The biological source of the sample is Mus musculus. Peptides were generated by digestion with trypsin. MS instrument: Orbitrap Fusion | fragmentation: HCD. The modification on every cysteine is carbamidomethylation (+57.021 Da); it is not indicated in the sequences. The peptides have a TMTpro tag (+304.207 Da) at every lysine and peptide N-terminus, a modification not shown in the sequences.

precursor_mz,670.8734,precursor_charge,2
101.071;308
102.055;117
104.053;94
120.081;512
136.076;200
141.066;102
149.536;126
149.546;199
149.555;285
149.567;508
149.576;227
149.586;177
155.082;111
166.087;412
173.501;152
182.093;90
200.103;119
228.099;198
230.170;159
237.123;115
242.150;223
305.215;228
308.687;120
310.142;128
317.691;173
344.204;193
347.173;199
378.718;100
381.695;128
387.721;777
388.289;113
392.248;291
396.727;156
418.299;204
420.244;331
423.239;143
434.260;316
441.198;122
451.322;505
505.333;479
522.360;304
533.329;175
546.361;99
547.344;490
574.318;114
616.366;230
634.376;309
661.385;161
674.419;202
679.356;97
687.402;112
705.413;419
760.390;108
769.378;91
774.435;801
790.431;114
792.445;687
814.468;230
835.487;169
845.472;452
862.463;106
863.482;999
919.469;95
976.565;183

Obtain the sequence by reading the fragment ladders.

The precursor sits at m/z 670.8734 with charge 2+, so the neutral mass is 1339.732 Da.

Start at 1.007 (a proton) and follow the b series from the N-terminus:
b1 434.260: +433.253 = E with the terminal +304.21
b2 547.344: +113.084 = L/I
b3 634.376: +87.032 = S
b4 705.413: +71.037 = A
b5 792.445: +87.032 = S
b6 863.482: +71.037 = A
b7 976.565: +113.083 = L/I
Gap from the last b ion to MH+ - H2O: 346.16 = residues not identified by this step

Partial sequence: ELSASAL[gap 346.16]. Read L as L or I.

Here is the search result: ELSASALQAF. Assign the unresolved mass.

Gap 346.16 -> QAF (346.164)
Peptide mass: 1339.731 Da (calculated).

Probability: 99%
Interpreted peaks: y1 166.09 | y2 237.12 | b1 434.26 | b2 547.34 | b3 634.38 | b4 705.41 | b5 792.45 | b6 863.48 | b7 976.57 | y3-18 347.17 | b3-18 616.37 | b4-18 687.40 | b5-18 774.44 | b6-18 845.47 | a6 835.49 | Imm-Q 101.07 | Imm-E 102.06 | Imm-F 120.08 | cleaved tag 305.22